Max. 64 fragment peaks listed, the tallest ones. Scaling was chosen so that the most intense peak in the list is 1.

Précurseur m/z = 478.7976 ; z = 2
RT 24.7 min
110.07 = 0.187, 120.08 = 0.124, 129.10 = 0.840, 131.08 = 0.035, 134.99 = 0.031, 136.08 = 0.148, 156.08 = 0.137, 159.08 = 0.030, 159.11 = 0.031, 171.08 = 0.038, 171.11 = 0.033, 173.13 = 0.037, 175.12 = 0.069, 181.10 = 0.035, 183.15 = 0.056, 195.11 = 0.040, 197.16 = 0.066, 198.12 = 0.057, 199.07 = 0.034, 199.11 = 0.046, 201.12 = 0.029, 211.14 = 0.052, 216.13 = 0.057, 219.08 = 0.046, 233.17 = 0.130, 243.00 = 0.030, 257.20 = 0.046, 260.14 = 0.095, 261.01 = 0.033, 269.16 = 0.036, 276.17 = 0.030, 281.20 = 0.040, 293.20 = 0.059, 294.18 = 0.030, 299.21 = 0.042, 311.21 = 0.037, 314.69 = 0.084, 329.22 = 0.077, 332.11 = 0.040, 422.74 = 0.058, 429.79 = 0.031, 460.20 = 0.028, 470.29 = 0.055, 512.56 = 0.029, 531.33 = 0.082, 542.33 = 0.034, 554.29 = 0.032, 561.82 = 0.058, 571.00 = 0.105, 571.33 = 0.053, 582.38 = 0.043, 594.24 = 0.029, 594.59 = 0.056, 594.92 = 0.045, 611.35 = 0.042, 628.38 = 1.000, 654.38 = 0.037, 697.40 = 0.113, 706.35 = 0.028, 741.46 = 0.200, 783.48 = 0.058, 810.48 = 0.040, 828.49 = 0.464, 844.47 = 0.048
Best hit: KSLPGVVTR
Posterior probability: 0.99
Modified residues: none; Chemical formula: C42H77N13O12; Calculated monoisotopic mass: 955.5815 Da; Matched intensity: 42%; Bond coverage: 5 of 8; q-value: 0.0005; Protein match: Isocitrate dehydrogenase [NAD] subunit gamma, mitochondrial (IDH3G, P51553); Location: 149-157; Taxon: Homo sapiens; Neutral mass: 955.581 Da
Marked peaks:
SL-CO internal 173.13
y1 175.12
LP-CO internal 183.15
b2-H2O 198.12
b2-NH3 199.11
SL internal 201.12
LP internal 211.14
b2 216.13
b3-H2O 311.21
y6++ 314.69
b3 329.22
y5 531.33
y6-NH3 611.35
y6 628.38
y7 741.46
y8-H2O 810.48
y8 828.49

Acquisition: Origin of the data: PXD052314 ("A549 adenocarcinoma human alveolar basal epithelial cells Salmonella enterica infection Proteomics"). Species in the dataset: Escherichia coli and Homo sapiens. The study asks whether proteasome-derived peptides act as antimicrobial defense peptides and how proteasome composition changes during bacterial infection. A549 lung epithelial cells were infected with Salmonella enterica for 1 or 4 hours in triplicate and analysed by whole-cell shotgun proteomics, peptidomics of proteasome-derived peptides (MAPP) and proteasome pull-down proteomics. Experimental condition: strain: A549; material: cells. Digestion: none; peptides measured without protease treatment. Fragment spectra were generated by HCD and measured on Orbitrap Exploris 480.